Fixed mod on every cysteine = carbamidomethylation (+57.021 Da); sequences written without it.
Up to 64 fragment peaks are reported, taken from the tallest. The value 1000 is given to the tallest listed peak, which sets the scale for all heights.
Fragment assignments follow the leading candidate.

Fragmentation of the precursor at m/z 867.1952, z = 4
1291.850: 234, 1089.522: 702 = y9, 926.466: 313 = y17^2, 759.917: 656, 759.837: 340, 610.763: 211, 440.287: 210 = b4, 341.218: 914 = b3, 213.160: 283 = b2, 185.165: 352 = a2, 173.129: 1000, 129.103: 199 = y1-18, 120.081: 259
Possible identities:
1) IVQVAQAM[+15.9949]SLTEDVLAAALADHLPEDKWSAEK: about even
Observed mass: 3464.752 Da

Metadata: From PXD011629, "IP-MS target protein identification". Sample details: material: SDS-PAGE gel band of immunoprecipitate; treatment: immunoprecipitation with monoclonal antibody; extract: antibody pull-down, in-gel digest. For digestion, trypsin was used. The experiment used HCD for fragmentation.